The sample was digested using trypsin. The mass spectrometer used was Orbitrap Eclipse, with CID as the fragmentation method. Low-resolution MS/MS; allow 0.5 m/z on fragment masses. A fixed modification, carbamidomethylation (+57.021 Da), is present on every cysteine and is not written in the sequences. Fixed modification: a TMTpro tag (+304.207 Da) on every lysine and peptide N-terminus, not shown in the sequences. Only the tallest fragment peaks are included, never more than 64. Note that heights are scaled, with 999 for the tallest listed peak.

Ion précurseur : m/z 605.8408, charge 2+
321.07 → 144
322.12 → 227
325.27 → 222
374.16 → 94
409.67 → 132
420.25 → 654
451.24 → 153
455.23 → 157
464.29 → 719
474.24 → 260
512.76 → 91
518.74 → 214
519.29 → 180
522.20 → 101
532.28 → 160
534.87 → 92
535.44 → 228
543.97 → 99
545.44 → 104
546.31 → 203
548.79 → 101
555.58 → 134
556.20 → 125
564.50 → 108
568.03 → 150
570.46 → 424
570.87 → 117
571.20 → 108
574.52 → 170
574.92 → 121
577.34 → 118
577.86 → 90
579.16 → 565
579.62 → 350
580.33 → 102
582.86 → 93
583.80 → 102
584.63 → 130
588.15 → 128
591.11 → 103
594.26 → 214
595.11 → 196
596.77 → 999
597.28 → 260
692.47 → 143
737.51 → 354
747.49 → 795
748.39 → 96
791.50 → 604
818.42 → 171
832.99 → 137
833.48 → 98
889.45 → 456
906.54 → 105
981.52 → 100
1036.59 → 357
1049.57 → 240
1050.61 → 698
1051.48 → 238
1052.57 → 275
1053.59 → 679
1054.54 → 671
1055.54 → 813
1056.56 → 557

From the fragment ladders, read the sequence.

In neutral form, the 2+ precursor at m/z 605.8408 has a mass of 1209.667 Da.

y series, read from the C-terminus, beginning at water plus a proton (19.018):
y2 322.12: +303.10 = maybe F + R, or M(+15.99) + R; order not shown
y4 464.29: +142.17 = possibly A + A
y6 692.47: +228.18 = maybe D + L/I, or E + V, or M + P, or N + N; order not shown
y7 791.50: +99.03 = V
Mass difference, last y ion to MH+: 419.17 = D with the terminal +304.21

We read the b series from the N-terminus, starting from a proton (1.007):
b1 420.25: +419.24 = D with the terminal +304.21
b2 519.29: +99.04 = V
b4 747.49: +228.20 = maybe D + L/I, or E + V, or M + P, or N + N; order not shown
b5 818.42: +70.93 = A
b6 889.45: +71.03 = A
b7 1036.59: +147.14 = F
From the last b ion up to MH+ less water: 156.07 = R

Together the steps give DV<228.20>AAFR, with each open stretch written as its mass.

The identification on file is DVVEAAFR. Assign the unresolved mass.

The gap of 228.20 is VE, calculated 228.111.
Peptide mass: 1209.668 Da (calculated).

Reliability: high, 99%
Peak labels: 322.12 is y2, 420.25 is b1, 464.29 is y4, 519.29 is b2, 596.77 is parent-H2O^2, 692.47 is y6, 747.49 is b4, 748.39 is b4 iso1, 791.50 is y7, 818.42 is b5, 889.45 is b6, 1036.59 is b7